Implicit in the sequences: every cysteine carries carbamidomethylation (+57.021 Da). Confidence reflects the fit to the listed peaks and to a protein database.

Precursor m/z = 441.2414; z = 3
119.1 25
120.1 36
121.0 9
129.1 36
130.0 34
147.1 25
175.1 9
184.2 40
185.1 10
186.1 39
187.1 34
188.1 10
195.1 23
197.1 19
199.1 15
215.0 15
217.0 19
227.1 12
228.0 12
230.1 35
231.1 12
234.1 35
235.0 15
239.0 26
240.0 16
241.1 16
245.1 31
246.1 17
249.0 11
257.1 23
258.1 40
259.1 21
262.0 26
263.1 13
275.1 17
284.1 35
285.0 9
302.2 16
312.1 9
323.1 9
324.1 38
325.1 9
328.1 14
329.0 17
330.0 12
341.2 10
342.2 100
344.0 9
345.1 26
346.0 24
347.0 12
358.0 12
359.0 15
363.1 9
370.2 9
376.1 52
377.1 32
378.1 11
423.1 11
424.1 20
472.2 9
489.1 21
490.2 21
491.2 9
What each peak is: [(147.1, "y1+ +K"), (275.1, "y2+ +Q"), (376.1, "y3+ +T"), (489.1, "y4+ +I"), (262.0, "b2+ +NF"), (363.1, "b3+ +T"), (129.1, "y1-H2O+"), (234.1, "a2+"), (120.1, "immonium F")]
Assignment: NFTLDELITQK
Match probability: 0.99
Next best: -
Modified residues: none | Calculated mass: 1320.6925 Da | Error: +7.4 ppm | Cleavages seen: 6 of 10 | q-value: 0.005 | Protein match: Uncharacterized protein ORF127 (ORF127, F1D1F0) | Observed mass: 1320.702 Da | Residues the ladder does not order: N1-F2, L4-L7

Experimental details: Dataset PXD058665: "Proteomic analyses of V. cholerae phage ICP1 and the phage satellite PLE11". Species in the dataset: Vibrio cholerae O1 biovar El Tor str. N16961 and Vibrio phage ICP1_2006_E. The sample: strain: ICP1_2006_Dha_E deltaCRISPR deltacas2-3; material: purified ICP1 virions; genotype: PLE-negative host; treatment: infection with ICP1_2006_Dha_E deltaCRISPR deltacas2-3 at MOI 2.5. The proteins had been digested by trypsin. Spectra were acquired by HCD fragmentation; the instrument was Orbitrap Fusion Lumos. Expect fragment mass errors of up to 0.5 m/z.